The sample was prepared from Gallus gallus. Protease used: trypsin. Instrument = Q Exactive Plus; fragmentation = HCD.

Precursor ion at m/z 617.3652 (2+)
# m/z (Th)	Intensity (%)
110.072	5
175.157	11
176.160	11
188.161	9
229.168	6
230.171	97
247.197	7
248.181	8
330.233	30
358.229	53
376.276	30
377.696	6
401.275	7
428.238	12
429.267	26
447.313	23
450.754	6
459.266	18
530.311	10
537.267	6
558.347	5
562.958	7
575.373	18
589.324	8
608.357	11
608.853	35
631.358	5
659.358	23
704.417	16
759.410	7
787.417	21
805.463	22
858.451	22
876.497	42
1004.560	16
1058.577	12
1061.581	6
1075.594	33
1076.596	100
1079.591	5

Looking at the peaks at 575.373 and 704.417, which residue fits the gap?
Observed 129.044, residue mass 129.043, matched to glutamate (E).

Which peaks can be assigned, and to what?
230.17 tag ion, 330.23 a1, 358.23 b1, 376.28 y1, 401.28 a2, 429.27 b2, 447.31 y2, 530.31 b3, 558.35 y3-NH3, 575.37 y3, 608.36 p-H2O²⁺, 608.85 p-NH3²⁺, 631.36 a4, 659.36 b4, 704.42 y4, 787.42 b5, 805.46 y5, 858.45 b6, 876.50 y6

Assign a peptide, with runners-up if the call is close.
#1 (tmt)-QATEQAK(tmt) (confidence 99%)

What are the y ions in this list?
y1, y2, y3, y4, y5 and y6.

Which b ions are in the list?
b1, b2, b3, b4, b5 and b6.

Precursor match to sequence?
m/z (calc) = 617.3638; error = +2.3 ppm.